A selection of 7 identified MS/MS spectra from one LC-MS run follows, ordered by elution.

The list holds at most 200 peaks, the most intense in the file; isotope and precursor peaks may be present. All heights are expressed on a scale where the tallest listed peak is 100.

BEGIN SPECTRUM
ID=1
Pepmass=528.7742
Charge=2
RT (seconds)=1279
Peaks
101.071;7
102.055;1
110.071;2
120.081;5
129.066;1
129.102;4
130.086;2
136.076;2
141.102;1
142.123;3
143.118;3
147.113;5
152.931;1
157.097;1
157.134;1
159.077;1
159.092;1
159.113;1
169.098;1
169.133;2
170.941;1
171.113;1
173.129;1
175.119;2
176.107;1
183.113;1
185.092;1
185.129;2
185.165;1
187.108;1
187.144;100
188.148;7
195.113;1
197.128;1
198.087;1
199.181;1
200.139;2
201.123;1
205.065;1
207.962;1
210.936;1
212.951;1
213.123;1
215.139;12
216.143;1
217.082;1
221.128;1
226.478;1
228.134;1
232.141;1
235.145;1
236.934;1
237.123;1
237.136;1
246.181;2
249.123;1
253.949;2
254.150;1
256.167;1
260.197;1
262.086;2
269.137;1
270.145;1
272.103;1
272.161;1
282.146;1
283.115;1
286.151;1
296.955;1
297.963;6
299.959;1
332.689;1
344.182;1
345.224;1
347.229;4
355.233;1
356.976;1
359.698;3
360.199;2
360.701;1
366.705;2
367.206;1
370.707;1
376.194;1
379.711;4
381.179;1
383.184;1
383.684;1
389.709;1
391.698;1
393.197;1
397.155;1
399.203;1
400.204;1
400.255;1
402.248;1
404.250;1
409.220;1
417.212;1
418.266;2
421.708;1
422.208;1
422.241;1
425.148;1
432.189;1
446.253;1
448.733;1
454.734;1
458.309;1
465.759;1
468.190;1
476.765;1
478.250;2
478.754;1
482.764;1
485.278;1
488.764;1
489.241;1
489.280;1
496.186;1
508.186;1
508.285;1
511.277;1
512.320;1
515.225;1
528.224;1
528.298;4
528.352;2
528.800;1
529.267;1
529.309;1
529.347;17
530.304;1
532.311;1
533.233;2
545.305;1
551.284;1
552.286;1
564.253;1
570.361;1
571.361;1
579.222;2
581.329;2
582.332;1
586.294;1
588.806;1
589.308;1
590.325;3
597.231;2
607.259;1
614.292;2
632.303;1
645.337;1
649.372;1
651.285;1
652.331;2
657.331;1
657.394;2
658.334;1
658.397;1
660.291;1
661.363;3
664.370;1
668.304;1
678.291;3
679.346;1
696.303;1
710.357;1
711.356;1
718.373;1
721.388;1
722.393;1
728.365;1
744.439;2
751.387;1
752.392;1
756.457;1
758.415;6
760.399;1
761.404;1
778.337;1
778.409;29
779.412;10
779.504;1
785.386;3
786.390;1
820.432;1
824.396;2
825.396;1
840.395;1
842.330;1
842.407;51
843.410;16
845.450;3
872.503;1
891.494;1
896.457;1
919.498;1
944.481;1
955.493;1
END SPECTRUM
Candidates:
* TIGGM(+15.99)YATVK | 0.99
Formula: C46H77N11O15S
Matched intensity: 62%
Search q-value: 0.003
Peaks accounted for:
187.144,a2
842.407,y8
778.409,y8-CH4SO
843.410,y8+i
215.139,b2
779.412,y8-CH4SO+i
188.148,a2+i
147.113,y1
347.229,y3
129.102,y1-H2O
785.386,y7
143.118,internal IG-CO
478.250,y9^2
418.266,y4
824.396,y8-H2O
130.086,y1-NH3
136.076,imm(Y)
581.329,y5
246.181,y2
262.086,internal GGM(+15.99)
721.388,y7-CH4SO
254.150,b3-H2O
197.128,b2-H2O
272.161,b3
728.365,y6
389.709,y8-CH4SO^2
171.113,internal IG
228.134,internal IGG
216.143,b2+i
955.493,y9
786.390,y7+i
421.708,y8^2
173.129,internal TV-CO
478.754,y9^2+i
425.148,internal GGM(+15.99)Y
825.396,y8-H2O+i
205.065,internal GM(+15.99)
582.332,y5+i
422.208,y8^2+i
891.494,y9-CH4SO
393.197,y7^2
400.255,y4-H2O
446.253,y9-CH4SO^2
183.113,internal TV-H2O
664.370,y6-CH4SO
201.123,internal TV
710.357,y6-H2O
722.393,y7-CH4SO+i

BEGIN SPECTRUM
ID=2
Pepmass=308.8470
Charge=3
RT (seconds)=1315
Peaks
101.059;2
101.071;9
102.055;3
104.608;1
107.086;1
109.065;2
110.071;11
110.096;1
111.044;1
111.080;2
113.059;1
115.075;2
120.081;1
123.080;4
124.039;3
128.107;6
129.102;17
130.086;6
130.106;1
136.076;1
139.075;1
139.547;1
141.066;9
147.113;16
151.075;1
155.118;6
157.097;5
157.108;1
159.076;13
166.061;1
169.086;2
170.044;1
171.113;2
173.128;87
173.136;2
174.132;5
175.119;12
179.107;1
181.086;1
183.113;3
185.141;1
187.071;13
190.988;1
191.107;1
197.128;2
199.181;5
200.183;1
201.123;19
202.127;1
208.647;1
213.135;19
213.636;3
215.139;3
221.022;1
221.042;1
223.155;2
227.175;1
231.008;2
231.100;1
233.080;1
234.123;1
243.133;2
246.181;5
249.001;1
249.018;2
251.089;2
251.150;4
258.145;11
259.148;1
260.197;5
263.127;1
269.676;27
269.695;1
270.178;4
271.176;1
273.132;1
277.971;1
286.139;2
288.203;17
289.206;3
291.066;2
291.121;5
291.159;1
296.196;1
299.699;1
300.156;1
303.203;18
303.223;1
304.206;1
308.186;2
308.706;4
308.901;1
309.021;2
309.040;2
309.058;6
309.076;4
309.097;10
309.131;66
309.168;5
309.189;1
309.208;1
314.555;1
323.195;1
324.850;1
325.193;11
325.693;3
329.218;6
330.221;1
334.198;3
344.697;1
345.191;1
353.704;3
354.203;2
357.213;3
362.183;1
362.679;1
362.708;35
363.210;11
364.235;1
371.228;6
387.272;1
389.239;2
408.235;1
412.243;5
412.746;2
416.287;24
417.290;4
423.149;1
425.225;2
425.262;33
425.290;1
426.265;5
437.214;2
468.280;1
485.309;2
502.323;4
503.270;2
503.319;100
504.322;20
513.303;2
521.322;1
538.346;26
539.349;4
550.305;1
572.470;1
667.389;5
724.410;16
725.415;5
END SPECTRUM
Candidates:
* TVGELHLR | 0.99
Formula: C40H69N13O12
Matched intensity: 51%
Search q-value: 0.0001
Peaks accounted for:
173.128,a2
362.708,y6^2
425.262,y3
269.676,y4^2
538.346,y4
213.135,y3^2
201.123,b2
288.203,y2
129.102,internal VG-CO
724.410,y6
187.071,internal GE
159.076,internal GE-CO
175.119,y1
258.145,b3
325.193,y5-H2O^2
363.210,y6^2+i
110.071,imm(H)
426.265,y3+i
725.415,y6+i
667.389,y5
412.243,y7^2
157.097,internal VG
174.132,a2+i
251.150,internal LH
539.349,y4+i
270.178,y4^2+i
215.139,internal EL-CO
213.636,y3^2+i
102.055,imm(E)
183.113,b2-H2O
334.198,y5^2
325.693,y5-H2O^2+i
289.206,y2+i
353.704,y6-H2O^2
286.139,internal VGE
437.214,internal GELH
223.155,internal LH-CO
412.746,y7^2+i
354.203,y6-H2O^2+i
243.133,internal EL
408.235,y3-NH3
300.156,internal GEL
202.127,b2+i
259.148,b3+i
521.322,y4-NH3
364.235,internal LHL
157.108,y1-H2O
130.106,internal VG-CO+i
271.176,y2-NH3

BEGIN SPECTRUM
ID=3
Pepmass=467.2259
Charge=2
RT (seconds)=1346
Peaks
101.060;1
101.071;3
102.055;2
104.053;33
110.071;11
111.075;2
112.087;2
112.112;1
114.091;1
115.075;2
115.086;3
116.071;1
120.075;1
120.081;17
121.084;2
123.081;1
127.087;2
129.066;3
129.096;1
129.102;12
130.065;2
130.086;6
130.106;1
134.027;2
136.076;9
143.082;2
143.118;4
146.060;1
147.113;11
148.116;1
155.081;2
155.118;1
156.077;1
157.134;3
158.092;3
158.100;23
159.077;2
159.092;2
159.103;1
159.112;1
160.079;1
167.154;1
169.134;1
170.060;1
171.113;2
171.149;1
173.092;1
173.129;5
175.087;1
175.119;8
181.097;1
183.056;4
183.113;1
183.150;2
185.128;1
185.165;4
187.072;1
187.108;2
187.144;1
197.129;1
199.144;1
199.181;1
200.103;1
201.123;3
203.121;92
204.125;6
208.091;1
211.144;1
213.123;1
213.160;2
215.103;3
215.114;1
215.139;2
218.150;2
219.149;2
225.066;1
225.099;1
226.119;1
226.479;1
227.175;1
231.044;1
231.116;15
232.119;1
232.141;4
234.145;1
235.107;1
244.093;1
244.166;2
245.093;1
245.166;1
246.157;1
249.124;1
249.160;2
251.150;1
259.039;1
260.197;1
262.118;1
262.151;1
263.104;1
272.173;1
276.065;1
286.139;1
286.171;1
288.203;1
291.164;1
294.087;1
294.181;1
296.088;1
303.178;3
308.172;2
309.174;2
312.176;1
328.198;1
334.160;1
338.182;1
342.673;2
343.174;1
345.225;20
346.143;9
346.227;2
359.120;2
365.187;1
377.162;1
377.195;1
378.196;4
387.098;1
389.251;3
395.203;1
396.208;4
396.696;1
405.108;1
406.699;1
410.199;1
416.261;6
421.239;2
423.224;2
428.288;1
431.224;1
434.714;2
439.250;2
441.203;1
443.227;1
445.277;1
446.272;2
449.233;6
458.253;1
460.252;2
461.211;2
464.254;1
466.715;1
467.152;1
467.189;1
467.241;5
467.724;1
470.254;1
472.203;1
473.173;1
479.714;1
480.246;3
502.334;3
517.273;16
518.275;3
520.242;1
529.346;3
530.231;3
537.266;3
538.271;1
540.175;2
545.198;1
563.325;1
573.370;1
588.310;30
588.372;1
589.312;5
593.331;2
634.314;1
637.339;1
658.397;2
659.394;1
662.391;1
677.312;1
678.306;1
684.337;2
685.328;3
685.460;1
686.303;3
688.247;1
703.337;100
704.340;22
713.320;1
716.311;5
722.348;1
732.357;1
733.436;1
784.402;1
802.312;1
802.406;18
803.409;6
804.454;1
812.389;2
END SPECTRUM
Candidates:
* MVDAGDLGR | 0.99
Formula: C37H64N12O14S
Matched intensity: 57%
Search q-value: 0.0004
Peaks accounted for:
703.337,y7
203.121,a2
104.053,imm(M)
588.310,y6
704.340,y7+i
345.225,y3
802.406,y8
517.273,y5
231.116,b2
346.143,b3
175.119,y1
803.409,y8+i
204.125,a2+i
589.312,y6+i
232.141,y2
143.118,internal LG-CO
518.275,y5+i
215.103,internal VD
129.066,internal AG
101.071,internal AG-CO
685.328,y7-H2O
158.092,y1-NH3
171.113,internal LG
460.252,y4
359.120,internal DAGD
346.227,y3+i
159.077,internal DA-CO
187.108,internal VD-CO
112.087,imm(R-NH3)
443.227,y4-NH3
244.093,internal DAG
187.072,internal DA
328.198,y3-NH3
784.402,y8-H2O
232.119,b2+i
286.139,internal VDA
215.114,y2-NH3

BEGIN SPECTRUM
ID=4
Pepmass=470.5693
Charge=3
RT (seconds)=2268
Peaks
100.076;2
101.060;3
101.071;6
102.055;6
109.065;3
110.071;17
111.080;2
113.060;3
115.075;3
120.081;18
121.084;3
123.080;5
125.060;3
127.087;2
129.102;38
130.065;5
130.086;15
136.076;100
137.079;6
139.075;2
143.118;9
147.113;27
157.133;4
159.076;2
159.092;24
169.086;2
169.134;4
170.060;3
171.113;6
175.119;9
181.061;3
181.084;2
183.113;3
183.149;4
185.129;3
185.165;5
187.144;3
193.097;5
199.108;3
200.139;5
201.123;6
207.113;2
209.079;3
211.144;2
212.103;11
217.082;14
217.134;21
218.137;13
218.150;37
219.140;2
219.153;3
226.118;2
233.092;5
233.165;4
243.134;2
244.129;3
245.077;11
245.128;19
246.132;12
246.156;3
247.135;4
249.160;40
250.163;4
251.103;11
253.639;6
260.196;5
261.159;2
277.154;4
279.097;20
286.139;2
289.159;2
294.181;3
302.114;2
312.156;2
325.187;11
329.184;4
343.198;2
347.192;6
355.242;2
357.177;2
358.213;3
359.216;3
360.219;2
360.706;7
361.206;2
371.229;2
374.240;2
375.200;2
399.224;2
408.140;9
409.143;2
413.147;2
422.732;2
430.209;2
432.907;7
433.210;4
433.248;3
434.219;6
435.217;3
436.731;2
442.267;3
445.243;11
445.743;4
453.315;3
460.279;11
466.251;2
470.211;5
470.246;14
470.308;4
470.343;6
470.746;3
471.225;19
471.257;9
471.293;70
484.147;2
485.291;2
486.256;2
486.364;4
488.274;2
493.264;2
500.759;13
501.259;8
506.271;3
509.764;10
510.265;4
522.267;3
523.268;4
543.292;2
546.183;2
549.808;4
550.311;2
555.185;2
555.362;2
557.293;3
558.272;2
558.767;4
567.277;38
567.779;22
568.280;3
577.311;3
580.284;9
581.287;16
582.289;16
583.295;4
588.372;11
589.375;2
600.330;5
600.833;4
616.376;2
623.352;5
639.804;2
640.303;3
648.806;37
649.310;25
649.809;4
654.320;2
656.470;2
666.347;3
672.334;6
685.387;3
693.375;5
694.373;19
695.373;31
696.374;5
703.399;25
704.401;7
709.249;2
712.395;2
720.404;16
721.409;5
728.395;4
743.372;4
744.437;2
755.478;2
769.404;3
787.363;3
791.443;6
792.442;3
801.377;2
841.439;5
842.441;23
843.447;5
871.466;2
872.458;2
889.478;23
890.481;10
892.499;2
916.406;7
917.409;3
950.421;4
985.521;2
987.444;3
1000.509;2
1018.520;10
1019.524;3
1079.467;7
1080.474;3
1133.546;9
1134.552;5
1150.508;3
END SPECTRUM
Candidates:
* LYDEWDKLEAK | 0.99
Formula: C65H96N14O21
Matched intensity: 49%
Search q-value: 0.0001
Peaks accounted for:
136.076,imm(Y)
249.160,a2
129.102,y1-H2O
567.277,y9^2
218.150,y2
648.806,y10^2
147.113,y1
649.310,y10^2+i
703.399,y6
159.092,imm(W)
889.478,y7
567.779,y9^2+i
279.097,internal YD
130.086,y1-NH3
217.082,internal DE-CO
500.759,y8-H2O^2
460.279,y4
245.077,internal DE
251.103,internal YD-CO
588.372,y5
445.243,y7^2
1018.520,y8
509.764,y8^2
890.481,y7+i
408.140,internal YDE
1133.546,y9
501.259,y8-H2O^2+i
704.401,y6+i
201.123,y2-NH3
102.055,imm(E)
137.079,imm(Y)+i
347.192,y3
200.139,y2-H2O
1134.552,y9+i
277.154,b2
445.743,y7^2+i
329.184,y3-H2O
510.265,y8^2+i
649.809,y10^2+2i
558.767,y9-NH3^2
250.163,a2+i
950.421,b7
568.280,y9^2+2i
1019.524,y8+i
219.153,y2+i
442.267,y4-H2O
244.129,internal DK
640.303,y10-H2O^2+i
685.387,y6-H2O
1000.509,y8-H2O
430.209,internal WDK
371.229,internal KLE
486.256,internal DKLE
243.134,internal LE
302.114,internal WD
639.804,y10-H2O^2
558.272,y9-H2O^2
436.731,y7-NH3^2
546.183,internal DEWD
589.375,y5+i
543.292,internal WDKL
343.198,y6-H2O^2
871.466,y7-H2O
409.143,internal YDE+i
872.458,y7-NH3

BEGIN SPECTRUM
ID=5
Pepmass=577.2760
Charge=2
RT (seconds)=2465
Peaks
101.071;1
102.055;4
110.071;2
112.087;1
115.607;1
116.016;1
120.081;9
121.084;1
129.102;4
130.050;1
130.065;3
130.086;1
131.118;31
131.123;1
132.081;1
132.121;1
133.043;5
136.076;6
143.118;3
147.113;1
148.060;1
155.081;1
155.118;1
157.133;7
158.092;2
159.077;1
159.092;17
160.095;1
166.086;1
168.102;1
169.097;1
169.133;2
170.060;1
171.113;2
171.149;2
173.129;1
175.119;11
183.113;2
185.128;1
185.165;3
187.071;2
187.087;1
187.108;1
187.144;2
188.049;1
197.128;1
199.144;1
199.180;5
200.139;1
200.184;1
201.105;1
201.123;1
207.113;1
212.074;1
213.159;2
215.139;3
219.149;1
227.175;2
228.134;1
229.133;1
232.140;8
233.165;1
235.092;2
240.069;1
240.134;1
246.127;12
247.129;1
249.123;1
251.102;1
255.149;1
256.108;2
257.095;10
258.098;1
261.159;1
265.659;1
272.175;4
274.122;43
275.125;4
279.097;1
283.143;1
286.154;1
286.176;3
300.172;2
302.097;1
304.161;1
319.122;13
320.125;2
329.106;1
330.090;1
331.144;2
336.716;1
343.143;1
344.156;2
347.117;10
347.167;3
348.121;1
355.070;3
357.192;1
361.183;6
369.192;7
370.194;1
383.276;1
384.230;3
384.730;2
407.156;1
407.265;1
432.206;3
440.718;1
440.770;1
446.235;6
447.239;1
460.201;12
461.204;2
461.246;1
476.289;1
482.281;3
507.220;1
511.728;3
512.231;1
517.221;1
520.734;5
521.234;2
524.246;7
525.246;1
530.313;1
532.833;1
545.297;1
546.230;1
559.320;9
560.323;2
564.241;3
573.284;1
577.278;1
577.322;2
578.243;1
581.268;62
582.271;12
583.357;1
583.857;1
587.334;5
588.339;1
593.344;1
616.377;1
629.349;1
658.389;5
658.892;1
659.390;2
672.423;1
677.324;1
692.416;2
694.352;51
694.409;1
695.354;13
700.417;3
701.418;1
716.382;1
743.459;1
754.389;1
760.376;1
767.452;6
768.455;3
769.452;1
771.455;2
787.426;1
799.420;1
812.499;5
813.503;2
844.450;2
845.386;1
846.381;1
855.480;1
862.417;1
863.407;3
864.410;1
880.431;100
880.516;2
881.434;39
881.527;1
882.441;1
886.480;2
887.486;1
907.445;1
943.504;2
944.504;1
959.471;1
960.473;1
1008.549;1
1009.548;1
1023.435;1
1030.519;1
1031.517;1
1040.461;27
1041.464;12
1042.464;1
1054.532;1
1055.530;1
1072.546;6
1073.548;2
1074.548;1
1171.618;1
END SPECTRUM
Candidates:
* IC(+57.02)WLGYGER | 0.99
Formula: C52H76N14O14S
Matched intensity: 66%
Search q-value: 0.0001
Peaks accounted for:
880.431,y7
581.268,y5
694.352,y6
274.122,b2
881.434,y7+i
1040.461,y8
159.092,imm(W)
695.354,y6+i
319.122,internal C(+57.02)W-CO
246.127,a2
1041.464,y8+i
582.271,y5+i
460.201,b3
175.119,y1
347.117,internal C(+57.02)W
524.246,y4
136.076,imm(Y)
361.183,y3
133.043,imm(C(cam))
520.734,y8^2
275.125,b2+i
272.175,internal WL-CO
102.055,imm(E)
143.118,internal LG-CO
863.407,y7-NH3
564.241,y5-NH3
432.206,a3
511.728,y8-H2O^2
461.204,b3+i
171.113,internal LG
187.071,internal GE
344.156,y3-NH3
521.234,y8^2+i
256.108,b2-H2O
158.092,y1-NH3
300.172,internal WL
320.125,internal C(+57.02)W-CO+i
882.441,y7+2i
517.221,internal C(+57.02)WLG
677.324,y6-NH3
1023.435,y8-NH3
525.246,y4+i
577.278,p^2
348.121,internal C(+57.02)W+i
862.417,y7-H2O
304.161,y2
112.087,imm(R-NH3)
864.410,y7-NH3+i
160.095,imm(W)+i
1042.464,y8+2i
286.154,y2-H2O
440.718,y7^2
512.231,y8-H2O^2+i
357.192,internal WLG
507.220,y4-NH3
159.077,internal GE-CO
247.129,a2+i
573.284,b4
407.156,internal GYGE

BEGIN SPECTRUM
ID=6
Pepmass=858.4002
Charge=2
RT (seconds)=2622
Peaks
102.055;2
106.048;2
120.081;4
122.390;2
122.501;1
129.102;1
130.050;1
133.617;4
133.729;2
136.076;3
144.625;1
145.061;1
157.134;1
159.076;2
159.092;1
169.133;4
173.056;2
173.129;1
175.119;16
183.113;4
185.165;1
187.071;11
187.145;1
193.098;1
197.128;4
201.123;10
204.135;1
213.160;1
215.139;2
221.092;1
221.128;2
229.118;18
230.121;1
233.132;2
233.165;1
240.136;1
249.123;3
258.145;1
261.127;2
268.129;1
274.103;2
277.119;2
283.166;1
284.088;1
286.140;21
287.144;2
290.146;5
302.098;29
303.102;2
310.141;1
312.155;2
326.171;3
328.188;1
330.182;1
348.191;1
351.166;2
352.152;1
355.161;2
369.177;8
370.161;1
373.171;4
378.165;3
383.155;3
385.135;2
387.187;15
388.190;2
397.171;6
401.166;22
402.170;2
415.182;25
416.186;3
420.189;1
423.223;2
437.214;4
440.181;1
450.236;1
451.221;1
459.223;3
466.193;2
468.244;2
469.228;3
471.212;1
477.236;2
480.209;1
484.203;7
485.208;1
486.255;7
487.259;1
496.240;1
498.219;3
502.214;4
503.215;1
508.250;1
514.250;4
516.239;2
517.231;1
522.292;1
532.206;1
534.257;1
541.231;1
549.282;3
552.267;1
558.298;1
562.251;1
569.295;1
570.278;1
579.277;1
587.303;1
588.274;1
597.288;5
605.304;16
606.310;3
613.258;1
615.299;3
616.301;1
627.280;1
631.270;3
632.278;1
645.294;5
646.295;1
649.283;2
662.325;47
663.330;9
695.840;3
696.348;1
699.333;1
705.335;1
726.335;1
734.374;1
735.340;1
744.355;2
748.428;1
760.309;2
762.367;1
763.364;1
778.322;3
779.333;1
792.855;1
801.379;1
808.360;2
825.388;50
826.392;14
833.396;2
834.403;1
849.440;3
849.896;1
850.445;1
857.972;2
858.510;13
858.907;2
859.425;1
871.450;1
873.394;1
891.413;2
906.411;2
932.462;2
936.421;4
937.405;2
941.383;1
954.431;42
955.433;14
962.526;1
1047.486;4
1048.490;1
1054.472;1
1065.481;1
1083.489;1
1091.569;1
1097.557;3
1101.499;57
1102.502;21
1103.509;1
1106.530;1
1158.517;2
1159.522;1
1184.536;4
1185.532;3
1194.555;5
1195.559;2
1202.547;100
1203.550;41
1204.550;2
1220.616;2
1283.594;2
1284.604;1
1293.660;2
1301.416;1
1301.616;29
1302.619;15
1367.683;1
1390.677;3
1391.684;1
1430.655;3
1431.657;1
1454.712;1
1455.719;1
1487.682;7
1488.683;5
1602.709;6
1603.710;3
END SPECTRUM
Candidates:
* IDGEVTFEYGPAFDR | 0.99
Formula: C78H110N18O26
Matched intensity: 79%
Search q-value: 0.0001
Peaks accounted for:
1202.547,y10
1101.499,y9
825.388,y7
662.325,y6
954.431,y8
1203.550,y10+i
302.098,internal DGE
1301.616,y11
415.182,b4
401.166,internal DGEV
286.140,b3
1102.502,y9+i
229.118,b2
175.119,y1
605.304,y5
1302.619,y11+i
387.187,a4
955.433,y8+i
826.392,y7+i
187.071,internal GE
201.123,a2
663.330,y6+i
1487.682,y13
486.255,a5
397.171,b4-H2O
1602.709,y14
290.146,y2
597.288,b6-H2O
1488.683,y13+i
645.294,y6-NH3
514.250,b5
120.081,imm(F)
437.214,y3
1184.536,y10-H2O
936.421,y8-H2O
1603.710,y14+i
1430.655,y12
606.310,y5+i
136.076,imm(Y)
249.123,internal TF
1185.532,y10-H2O+i
416.186,b4+i
615.299,b6
378.165,internal TFE
221.128,internal TF-CO
173.056,internal DG
277.119,internal FE
303.102,internal DGE+i
1204.550,y10+2i
937.405,y8-NH3
102.055,imm(E)
287.144,b3+i
891.413,b8
808.360,y7-NH3
388.190,a4+i
402.170,internal DGEV+i
477.236,internal EVTF
159.076,internal GE-CO
1283.594,y11-H2O
496.240,b5-H2O
508.250,y4
588.274,y5-NH3
762.367,b7
735.340,y13-H2O^2
734.374,a7
284.088,internal DGE-H2O
1431.657,y12+i
330.182,internal VTF-H2O
193.098,internal YG-CO
616.301,b6+i
792.855,y14-H2O^2
268.129,b3-H2O
440.181,internal FEY
487.259,a5+i
1054.472,b9
587.303,a6
873.394,b8-H2O
230.121,b2+i
1103.509,y9+2i
258.145,a3
763.364,b7+i
1083.489,y9-H2O
541.231,internal TFEY
348.191,internal VTF
221.092,internal YG
145.061,internal DG-CO
420.189,y3-NH3
1284.604,y11-H2O+i
646.295,y6-NH3+i
Likely also present: M(+15.99)LSFEEIGTSTLQSR (2+, m/z 857.92): b2 261.127, y8 849.440, y9 962.526, y10 1091.569, y11 1220.616, y12 1367.683, y13 1454.712

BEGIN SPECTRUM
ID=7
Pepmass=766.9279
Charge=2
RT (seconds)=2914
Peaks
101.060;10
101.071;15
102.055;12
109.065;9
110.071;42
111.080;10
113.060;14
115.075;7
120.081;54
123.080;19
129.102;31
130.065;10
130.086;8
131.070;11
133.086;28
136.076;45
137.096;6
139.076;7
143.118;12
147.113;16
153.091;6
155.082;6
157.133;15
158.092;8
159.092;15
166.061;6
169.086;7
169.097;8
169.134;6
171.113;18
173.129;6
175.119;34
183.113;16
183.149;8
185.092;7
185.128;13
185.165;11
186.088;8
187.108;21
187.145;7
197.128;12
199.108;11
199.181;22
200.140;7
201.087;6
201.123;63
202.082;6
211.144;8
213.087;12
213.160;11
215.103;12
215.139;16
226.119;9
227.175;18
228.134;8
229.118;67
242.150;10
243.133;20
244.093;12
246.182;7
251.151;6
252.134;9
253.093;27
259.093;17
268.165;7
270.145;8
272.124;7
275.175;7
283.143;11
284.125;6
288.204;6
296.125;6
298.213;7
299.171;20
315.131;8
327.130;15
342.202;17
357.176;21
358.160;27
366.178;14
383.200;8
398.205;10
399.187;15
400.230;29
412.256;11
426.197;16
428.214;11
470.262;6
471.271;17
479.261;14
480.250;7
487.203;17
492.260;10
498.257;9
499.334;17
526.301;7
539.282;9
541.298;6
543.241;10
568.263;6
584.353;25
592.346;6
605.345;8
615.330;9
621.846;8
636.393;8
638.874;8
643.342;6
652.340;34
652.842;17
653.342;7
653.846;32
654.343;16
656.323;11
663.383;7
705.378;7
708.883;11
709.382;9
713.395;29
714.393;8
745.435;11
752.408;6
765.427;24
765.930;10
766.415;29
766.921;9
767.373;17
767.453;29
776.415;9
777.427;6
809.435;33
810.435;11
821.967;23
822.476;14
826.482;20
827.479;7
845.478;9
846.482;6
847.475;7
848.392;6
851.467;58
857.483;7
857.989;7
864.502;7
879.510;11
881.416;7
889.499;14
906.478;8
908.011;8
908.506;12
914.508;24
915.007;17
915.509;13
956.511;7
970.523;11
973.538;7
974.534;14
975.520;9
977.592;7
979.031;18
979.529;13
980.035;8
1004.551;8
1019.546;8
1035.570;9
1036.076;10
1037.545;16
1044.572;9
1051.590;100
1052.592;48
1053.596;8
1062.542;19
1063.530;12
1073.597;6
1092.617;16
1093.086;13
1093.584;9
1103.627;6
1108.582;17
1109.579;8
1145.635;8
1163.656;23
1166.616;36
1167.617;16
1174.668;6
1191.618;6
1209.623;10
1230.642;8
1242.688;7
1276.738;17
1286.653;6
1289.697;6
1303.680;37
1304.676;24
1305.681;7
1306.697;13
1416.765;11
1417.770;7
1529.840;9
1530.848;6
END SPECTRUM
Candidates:
* LLPTAEVGFLGM(+15.99)IR | 0.90
Formula: C70H117N17O19S
Matched intensity: 13%
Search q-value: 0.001
Peaks accounted for:
120.081,imm(F)
175.119,y1
809.435,y7
653.846,y12^2
199.181,a2
227.175,b2
1108.582,y10
1037.545,y9
654.343,y12^2+i
102.055,imm(E)
908.506,y8
745.435,y7-CH4SO
810.435,y7+i
492.260,y4
1209.623,y11
1109.579,y10+i
158.092,y1-NH3
621.846,y12-CH4SO^2
1145.635,y11-CH4SO
605.345,y5
1242.688,y12-CH4SO
752.408,y6
1191.618,y11-H2O
288.204,y2

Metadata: Peptides were produced with trypsin as the protease. Instrument = Orbitrap Exploris 480; fragmentation = HCD.